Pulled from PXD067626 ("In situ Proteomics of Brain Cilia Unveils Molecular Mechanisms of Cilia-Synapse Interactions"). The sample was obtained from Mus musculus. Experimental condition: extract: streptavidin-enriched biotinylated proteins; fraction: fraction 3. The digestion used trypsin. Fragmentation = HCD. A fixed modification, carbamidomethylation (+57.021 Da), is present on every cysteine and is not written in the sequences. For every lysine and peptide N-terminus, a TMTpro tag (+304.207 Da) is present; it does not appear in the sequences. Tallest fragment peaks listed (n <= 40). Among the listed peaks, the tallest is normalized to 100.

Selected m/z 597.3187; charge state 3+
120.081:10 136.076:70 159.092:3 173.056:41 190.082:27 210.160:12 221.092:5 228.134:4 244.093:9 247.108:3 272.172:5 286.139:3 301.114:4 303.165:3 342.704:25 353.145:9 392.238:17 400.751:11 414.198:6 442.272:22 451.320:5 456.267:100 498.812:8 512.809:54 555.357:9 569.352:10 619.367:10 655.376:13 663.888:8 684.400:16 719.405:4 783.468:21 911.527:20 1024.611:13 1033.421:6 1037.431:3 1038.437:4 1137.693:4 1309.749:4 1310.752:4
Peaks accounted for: y2 (190.082) | y3 (353.145) | b1 (442.272) | b2 (555.357) | b3 (684.400) | b3(2+) (342.704) | b4 (783.468) | b4(2+) (392.238) | b5 (911.527) | b5(2+) (456.267) | b6 (1024.611) | b6(2+) (512.809) | b7 (1137.693) | b7(2+) (569.352) | b9 (1309.749) | b9(2+) (655.376) | b10(2+) (719.405) | y2-17 (173.056) | int YG (221.092) | int VQ (228.134) | int DQ (244.093) | int LGD (286.139) | int GDQ (301.114) | int LGDQ (414.198) | Y immonium (136.076) | b9+i (1310.752)
Putative peptide: HIEVQILGDQYGN
Confidence: 99%
Next best: nothing close
Intensity explained: 85%
Bond coverage: 10 of 12
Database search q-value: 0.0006
Neutral mass: 1788.934 Da